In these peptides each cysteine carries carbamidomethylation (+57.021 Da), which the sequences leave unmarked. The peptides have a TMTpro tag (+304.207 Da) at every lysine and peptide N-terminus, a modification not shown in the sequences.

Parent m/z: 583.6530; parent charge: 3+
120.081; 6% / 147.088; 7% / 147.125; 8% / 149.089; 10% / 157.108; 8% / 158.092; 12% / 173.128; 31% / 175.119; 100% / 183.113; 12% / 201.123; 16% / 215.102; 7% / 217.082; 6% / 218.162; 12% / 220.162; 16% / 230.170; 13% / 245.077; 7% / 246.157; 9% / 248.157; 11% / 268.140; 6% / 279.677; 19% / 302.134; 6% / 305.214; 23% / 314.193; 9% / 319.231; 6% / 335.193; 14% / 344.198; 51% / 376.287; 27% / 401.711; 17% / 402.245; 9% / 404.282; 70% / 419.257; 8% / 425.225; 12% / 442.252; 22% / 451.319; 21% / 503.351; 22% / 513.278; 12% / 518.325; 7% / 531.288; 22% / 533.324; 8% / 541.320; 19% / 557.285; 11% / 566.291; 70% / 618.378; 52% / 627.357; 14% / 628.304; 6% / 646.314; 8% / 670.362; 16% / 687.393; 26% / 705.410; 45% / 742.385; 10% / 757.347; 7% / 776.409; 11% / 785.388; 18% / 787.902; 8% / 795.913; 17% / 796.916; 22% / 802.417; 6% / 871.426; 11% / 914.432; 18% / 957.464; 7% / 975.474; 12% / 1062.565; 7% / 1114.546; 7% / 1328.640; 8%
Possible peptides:
* VVDSIEDEVQRR	confident, 99%
Mods: only the fixed ones | Theoretical neutral mass: 1747.9389 Da | Precursor error: -1.0 ppm | Explained intensity: 71% | Bonds covered: 8 of 11 | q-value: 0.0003 | Measured neutral mass: 1747.937 Da | Residues the ladder does not order: I5-E6, V9-R11
Identified fragments: 157.108 [y1-H2O], 158.092 [y1-NH3], 173.128 [SI-CO internal], 175.119 [y1], 183.113 [SI-H2O internal], 201.123 [SI internal], 215.102 [VD internal], 217.082 [ED-CO internal], 245.077 [ED internal], 279.677 [y4++], 302.134 [VDS internal], 305.214 [intact tag], 314.193 [y2-NH3], 335.193 [y5-H2O++], 344.198 [y5++], 376.287 [a1], 401.711 [y6++], 404.282 [b1], 442.252 [y3-NH3], 503.351 [b2], 513.278 [EVQR internal], 541.320 [y4-NH3], 557.285 [y9-H2O++], 566.291 [y9++], 618.378 [b3], 670.362 [y5-NH3], 687.393 [y5], 705.410 [b4], 785.388 [y6-NH3], 802.417 [y6], 914.432 [y7-NH3], 1062.565 [b7], 1114.546 [y9-NH3], 1328.640 [y11-NH3]

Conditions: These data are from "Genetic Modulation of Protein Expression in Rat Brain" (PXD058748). The analysed material came from Rattus norvegicus. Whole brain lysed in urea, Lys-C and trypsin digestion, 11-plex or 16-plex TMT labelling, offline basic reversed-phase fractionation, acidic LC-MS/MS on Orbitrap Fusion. The sample: material: whole brain. Digestion of the proteins employed trypsin. Run on Orbitrap Fusion, fragmented with HCD.